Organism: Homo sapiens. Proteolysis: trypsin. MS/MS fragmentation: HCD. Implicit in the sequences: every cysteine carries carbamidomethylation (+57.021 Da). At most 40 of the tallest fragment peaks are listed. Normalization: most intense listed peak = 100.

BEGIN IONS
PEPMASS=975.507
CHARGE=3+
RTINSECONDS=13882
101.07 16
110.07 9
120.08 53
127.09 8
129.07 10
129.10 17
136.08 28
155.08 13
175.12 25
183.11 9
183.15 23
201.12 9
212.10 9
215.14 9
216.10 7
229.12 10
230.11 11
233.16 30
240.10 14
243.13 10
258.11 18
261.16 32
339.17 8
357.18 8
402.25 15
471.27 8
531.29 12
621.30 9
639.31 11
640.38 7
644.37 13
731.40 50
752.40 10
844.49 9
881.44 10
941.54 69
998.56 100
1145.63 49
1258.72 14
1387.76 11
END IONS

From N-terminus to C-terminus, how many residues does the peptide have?
The peptide is 25 residues long.

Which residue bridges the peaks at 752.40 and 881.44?
Gap: 129.04 | Match: glutamate (E) | Residue mass: 129.04

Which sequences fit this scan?
* LFYSQLEATQEQVELFGPISLEQVR (confidence 0.99)

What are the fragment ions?
101.07 -> Q immonium; 120.08 -> F immonium; 127.09 -> internal-GP-CO; 136.08 -> Y immonium; 155.08 -> internal-GP; 175.12 -> y1+; 183.11 -> internal-IS-H2O; 201.12 -> internal-IS; 212.10 -> internal-TQ-H2O; 215.14 -> internal-LE-CO; 216.10 -> internal-SQ; 229.12 -> internal-VE; 230.11 -> internal-TQ; 233.16 -> a2+; 240.10 -> internal-QE-H2O; 243.13 -> internal-LE; 258.11 -> internal-QE; 261.16 -> b2+; 339.17 -> internal-EQV-H2O; 357.18 -> internal-EQV; 402.25 -> y3+; 471.27 -> y8++; 531.29 -> y4+; 621.30 -> b5-H2O+; 639.31 -> b5+; 644.37 -> y5+; 731.40 -> y6+; 752.40 -> b6+; 844.49 -> y7+; 881.44 -> b7+; 941.54 -> y8+; 998.56 -> y9+; 1145.63 -> y10+; 1258.72 -> y11+; 1387.76 -> y12+

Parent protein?
Interferon regulatory factor 5 (IRF5, Q13568), residues 274 to 298.